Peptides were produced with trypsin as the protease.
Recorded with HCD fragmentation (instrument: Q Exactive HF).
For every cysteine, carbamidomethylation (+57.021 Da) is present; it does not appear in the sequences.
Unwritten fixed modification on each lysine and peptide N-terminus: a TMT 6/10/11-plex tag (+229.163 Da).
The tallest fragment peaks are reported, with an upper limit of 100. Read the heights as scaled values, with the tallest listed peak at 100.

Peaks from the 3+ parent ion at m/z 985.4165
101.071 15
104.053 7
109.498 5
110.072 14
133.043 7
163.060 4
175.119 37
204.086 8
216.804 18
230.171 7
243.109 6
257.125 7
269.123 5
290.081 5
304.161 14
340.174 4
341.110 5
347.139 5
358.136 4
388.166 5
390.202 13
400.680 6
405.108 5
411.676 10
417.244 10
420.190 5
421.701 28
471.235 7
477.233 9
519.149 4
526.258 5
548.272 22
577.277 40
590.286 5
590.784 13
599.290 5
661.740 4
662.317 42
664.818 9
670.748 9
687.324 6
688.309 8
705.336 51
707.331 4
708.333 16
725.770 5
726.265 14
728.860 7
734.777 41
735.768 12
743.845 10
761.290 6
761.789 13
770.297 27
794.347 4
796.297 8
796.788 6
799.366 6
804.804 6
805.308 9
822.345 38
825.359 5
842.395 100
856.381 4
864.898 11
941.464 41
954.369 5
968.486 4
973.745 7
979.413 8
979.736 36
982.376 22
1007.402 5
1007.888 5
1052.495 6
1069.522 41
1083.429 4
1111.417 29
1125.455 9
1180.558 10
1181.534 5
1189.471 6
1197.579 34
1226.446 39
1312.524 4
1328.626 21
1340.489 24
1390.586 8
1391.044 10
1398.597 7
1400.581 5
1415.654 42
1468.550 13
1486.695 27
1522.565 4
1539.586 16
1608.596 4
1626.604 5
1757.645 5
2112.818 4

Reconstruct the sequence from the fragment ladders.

A neutral mass of 2953.228 Da follows from the precursor at m/z 985.4165 with charge 3+.

y ladder as read from the C-terminus, with water plus a proton (19.018) as the base:
y1 175.119: +156.101 = R
y2 304.161: +129.042 = E
y3 417.244: +113.083 = L/I
y4 577.277: +160.033 = C(+57.02)
y5 705.336: +128.059 = Q
y6 842.395: +137.059 = H
y7 941.464: +99.069 = V
y8 1069.522: +128.058 = Q
y9 1197.579: +128.057 = Q
y10 1328.626: +131.047 = M
y11 1415.654: +87.028 = S
y12 1486.695: +71.041 = A
Remaining mass between the last y ion and MH+: 1467.54 = a gap that this step does not resolve

b ladder, starting at 1.007 for a proton, read from the N-terminus:
b1 390.202: +389.195 = C(+57.02) with the terminal +229.16
b2 477.233: +87.031 = S
b3 548.272: +71.039 = A
b4 662.317: +114.045 = N
b5 822.345: +160.028 = C(+57.02)
b6 982.376: +160.031 = C(+57.02)
b7 1111.417: +129.041 = E
b8 1226.446: +115.029 = D
b9 1340.489: +114.043 = N
b10 1468.550: +128.061 = Q
b11 1539.586: +71.036 = A
b12 1626.604: +87.018 = S
b13 1757.645: +131.041 = M

Match: CSANCCEDNQASMQQVHQCIER, calculated mass 2953.220 Da. Note that the steps do not separate L from I.

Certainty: near certain, 99%
Peak identities:
* 101.071 = Imm-Q
* 104.053 = Imm-M
* 110.072 = Imm-H
* 133.043 = Imm-C(cam)
* 175.119 = y1
* 230.171 = intact tag
* 243.109 = int NQ
* 257.125 = int QQ
* 290.081 = int CE
* 304.161 = y2
* 347.139 = int SMQ
* 358.136 = int DNQ
* 388.166 = int MQQ
* 390.202 = b1
* 405.108 = int CED
* 417.244 = y3
* 421.701 = y6^2+
* 471.235 = y7^2+
* 477.233 = b2
* 519.149 = int CEDN
* 526.258 = y8-H2O^2+
* 548.272 = b3
* 577.277 = y4
* 590.286 = y9-H2O^2+
* 590.784 = y9-NH3^2+
* 599.290 = y9^2+
* 662.317 = b4
* 664.818 = y10^2+
* 687.324 = y5-H2O
* 688.309 = y5-NH3
* 705.336 = y5
* 708.333 = y11^2+
* 743.845 = y12^2+
* 794.347 = a5
* 799.366 = y13-NH3^2+
* 822.345 = b5
* 825.359 = y6-NH3
* 842.395 = y6
* 856.381 = y14-NH3^2+
* 864.898 = y14^2+
* 941.464 = y7
* 979.413 = precursor-H2O^3+
* 979.736 = precursor-NH3^3+
* 982.376 = b6
* 1052.495 = y8-NH3
* 1069.522 = y8
* 1083.429 = a7
* 1111.417 = b7
* 1125.455 = b17^2+
* 1180.558 = y9-NH3
* 1189.471 = b18^2+
* 1197.579 = y9
* 1226.446 = b8
* 1328.626 = y10
* 1340.489 = b9
* 1415.654 = y11
* 1468.550 = b10
* 1486.695 = y12
* 1522.565 = b11-NH3
* 1539.586 = b11
* 1608.596 = b12-H2O
* 1626.604 = b12
* 1757.645 = b13